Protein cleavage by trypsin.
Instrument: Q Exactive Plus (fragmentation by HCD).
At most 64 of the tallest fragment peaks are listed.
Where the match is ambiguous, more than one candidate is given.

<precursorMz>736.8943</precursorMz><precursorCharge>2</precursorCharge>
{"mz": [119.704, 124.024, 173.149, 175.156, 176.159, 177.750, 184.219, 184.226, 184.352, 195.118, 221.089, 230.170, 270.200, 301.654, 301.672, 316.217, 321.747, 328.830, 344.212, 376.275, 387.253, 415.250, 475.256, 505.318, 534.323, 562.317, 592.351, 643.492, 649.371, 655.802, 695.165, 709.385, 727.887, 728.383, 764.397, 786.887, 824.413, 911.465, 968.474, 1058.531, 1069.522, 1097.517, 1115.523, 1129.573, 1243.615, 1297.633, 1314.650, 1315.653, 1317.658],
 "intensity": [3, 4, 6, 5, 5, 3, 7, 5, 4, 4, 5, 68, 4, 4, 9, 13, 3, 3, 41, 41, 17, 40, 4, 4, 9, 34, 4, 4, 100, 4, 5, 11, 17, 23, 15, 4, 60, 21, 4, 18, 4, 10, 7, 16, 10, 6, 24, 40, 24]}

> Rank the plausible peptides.
[TMT6plex]-NAFFDGSEK[TMT6plex]
Estimated probability: 0.99

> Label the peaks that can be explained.
y4 (649.371), tag ion (230.170), b5 (824.413), b1 (344.212), y1 (376.275), b2 (415.250), b3 (562.317), p-17^2 (728.383), y6 (911.465), y7 (1058.531), a2 (387.253), p-18^2 (727.887), y8 (1129.573), y5 (764.397), a1 (316.217), b4 (709.385), b8 (1097.517), a3 (534.323), y3 (592.351), b7 (968.474), y2 (505.318)

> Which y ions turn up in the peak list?
y1, y2, y3, y4, y5, y6, y7 and y8.

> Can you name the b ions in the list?
b1, b2, b3, b4, b5, b7 and b8.

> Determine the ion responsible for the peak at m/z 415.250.
The m/z 415.250 peak is b2, meaning the first 2 residues (NA), charge 1+.